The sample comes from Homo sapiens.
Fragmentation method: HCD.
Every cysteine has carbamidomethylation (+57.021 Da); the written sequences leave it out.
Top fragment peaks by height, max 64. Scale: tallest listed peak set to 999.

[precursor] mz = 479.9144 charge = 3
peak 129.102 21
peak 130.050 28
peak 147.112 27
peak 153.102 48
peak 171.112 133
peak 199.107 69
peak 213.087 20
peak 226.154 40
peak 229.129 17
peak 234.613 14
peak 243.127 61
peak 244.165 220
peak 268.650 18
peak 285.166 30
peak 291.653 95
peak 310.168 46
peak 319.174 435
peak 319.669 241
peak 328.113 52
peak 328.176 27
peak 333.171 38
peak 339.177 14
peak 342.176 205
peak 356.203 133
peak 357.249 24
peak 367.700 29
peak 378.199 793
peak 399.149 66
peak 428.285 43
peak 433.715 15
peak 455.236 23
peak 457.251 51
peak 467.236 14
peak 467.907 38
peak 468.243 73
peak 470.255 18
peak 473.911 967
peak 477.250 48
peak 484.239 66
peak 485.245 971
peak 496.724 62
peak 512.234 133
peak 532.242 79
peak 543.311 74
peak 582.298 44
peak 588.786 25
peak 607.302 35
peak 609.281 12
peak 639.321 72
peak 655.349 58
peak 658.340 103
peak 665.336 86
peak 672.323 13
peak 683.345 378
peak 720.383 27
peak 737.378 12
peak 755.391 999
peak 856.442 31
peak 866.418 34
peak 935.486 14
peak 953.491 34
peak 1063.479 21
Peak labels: 147.112: y(1); 244.165: y(2); 357.249: y(3); 428.285: y(4); 543.311: y(5); 658.340: y(6); 755.391: y(7); 378.199: y(7)(2+); 856.442: y(8); 953.491: y(9); 477.250: y(9)(2+); 285.166: b(2); 356.203: b(3); 485.245: b(4); 243.127: b(4)(2+); 582.298: b(5); 291.653: b(5)(2+); 683.345: b(6); 342.176: b(6)(2+); 129.102: y(1)-H2O; 226.154: y(2)-H2O; 737.378: y(7)-H2O; 935.486: y(9)-H2O; 468.243: y(9)-H2O(2+); 339.177: b(3)-NH3; 467.236: b(4)-H2O; 234.613: b(4)-NH3(2+); 665.336: b(6)-H2O; 333.171: b(6)-H2O(2+); 496.724: b(9)-H2O(2+); 1063.479: b(10)-H2O; 532.242: b(10)-H2O(2+); 588.786: b(11)-H2O(2+); 457.251: a(4); 655.349: a(6); 473.911: parent-H2O(3+); 171.112: int PT-CO; 199.107: int PT; 213.087: int PD; 328.113: int PDD; 399.149: int PDDA; 512.234: int PDDAL
Leading candidate: RQAEPTPDDALPK 99%
Elemental formula: C61H100N18O22 | Precursor mass error: -3.2 ppm | Intensity explained: 84% | Protein: Protein VAC14 homolog (VAC14, Q08AM6) | Protein positions: 347-359 | Protein's organism: Homo sapiens